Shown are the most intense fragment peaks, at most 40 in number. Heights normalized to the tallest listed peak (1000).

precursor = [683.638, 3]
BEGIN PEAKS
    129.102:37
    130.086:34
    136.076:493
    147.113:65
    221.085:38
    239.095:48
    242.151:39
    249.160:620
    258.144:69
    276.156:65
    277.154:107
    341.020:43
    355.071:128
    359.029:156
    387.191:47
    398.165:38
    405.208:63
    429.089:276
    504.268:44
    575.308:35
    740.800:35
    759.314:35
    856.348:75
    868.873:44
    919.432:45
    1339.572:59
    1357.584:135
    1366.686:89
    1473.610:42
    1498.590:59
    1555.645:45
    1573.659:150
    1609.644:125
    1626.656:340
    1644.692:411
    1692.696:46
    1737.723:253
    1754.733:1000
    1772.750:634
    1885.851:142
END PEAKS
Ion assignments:
y1-18: 129.102
y1-17: 130.086
imm Y: 136.076
y1: 147.113
internal IQ: 242.151
a2: 249.160
y2-18: 258.144
y2: 276.156
b2: 277.154
y3-18: 387.191
b3: 405.208
y4: 504.268
y5: 575.308
y8: 919.432
y12-18: 1339.572
y12: 1357.584
y14-18: 1555.645
y14: 1573.659
y15-18: 1626.656
b15: 1644.692
y16-18: 1754.733
y16: 1772.750
y17: 1885.851
Proposed peptide: YIQATDLSEASQEAVEEK, carrying a calcium ion in place of two protons (+37.947 Da) at an undetermined site
Chance of being right: 0.90
Observed mass: 2047.892 Da

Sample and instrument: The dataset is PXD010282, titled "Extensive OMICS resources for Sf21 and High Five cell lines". Species in the dataset: Spodoptera frugiperda and Trichoplusia ni. Sample details: strain: High Five; material: cells; extract: tryptic peptides, high pH reversed-phase prefractionated; method: MaxQuant Andromeda peak list, HCD FTMS. Proteins were subjected to digestion with trypsin. Fragments with a clear isotope pattern were recalculated as singly charged ions.